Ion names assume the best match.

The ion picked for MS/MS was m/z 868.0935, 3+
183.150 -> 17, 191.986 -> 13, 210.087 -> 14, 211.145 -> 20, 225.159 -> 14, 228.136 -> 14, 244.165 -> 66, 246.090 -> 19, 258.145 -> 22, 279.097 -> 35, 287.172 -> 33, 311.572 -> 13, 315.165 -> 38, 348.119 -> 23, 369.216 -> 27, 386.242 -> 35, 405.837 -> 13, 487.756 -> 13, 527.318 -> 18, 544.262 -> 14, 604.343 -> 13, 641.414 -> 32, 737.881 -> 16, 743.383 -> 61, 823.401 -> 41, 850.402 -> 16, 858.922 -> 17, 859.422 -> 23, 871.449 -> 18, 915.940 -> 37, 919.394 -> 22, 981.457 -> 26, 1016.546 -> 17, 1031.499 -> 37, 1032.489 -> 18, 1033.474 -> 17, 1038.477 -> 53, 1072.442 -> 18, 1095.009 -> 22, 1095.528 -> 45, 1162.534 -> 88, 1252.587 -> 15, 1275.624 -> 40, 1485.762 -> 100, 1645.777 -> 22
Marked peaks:
m/z 244.165: y2+ +PK
m/z 641.414: y5+ +QRI
m/z 871.449: y7+ +DD
m/z 1031.499: y8+ +C(cam)
m/z 1162.534: y9+ +M
m/z 1275.624: y10+ +I
m/z 1485.762: y12+ +PL
m/z 743.383: y12++
m/z 1645.777: y13+ +C(cam)
m/z 823.401: y13++
m/z 858.922: y14++ +A
m/z 915.940: y15++ +N
m/z 981.457: y16++ +M
m/z 1038.477: y17++ +N
m/z 1095.009: y18++ +L
m/z 527.318: b6+
m/z 850.402: y14-NH3++
m/z 183.150: int PL-CO
m/z 211.145: int PL
m/z 228.136: int LN
m/z 246.090: int NM
m/z 258.145: int SGL
m/z 315.165: int GSGL
m/z 859.422: y14++ isotope
Likeliest peptide: VGSGLLNMNAC(cam)PLIMC(cam)DDQRIPK (confidence 0.99)
PTMs: carbamidomethylation on C11 and carbamidomethylation on C16
Chemical formula: C108H184N32O34S4
Calculated mass: 2601.2536 Da
Precursor mass error: +2.0 ppm
Matched intensity: 66%
Bond coverage: 13 of 22
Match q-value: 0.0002
Neutral mass: 2601.259 Da

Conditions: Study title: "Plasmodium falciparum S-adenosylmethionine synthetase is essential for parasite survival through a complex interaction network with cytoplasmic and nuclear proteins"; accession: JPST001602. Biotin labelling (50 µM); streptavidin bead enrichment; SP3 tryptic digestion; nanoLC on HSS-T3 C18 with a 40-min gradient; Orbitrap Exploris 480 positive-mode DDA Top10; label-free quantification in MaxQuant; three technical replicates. The sample: organism: Plasmodium falciparum; strain: NF54; extract: streptavidin pull-down of biotinylated proteins; method: nanoLC-MS/MS Orbitrap Exploris 480 DDA positive mode. The sample was digested using trypsin. Fragmentation mode: HCD.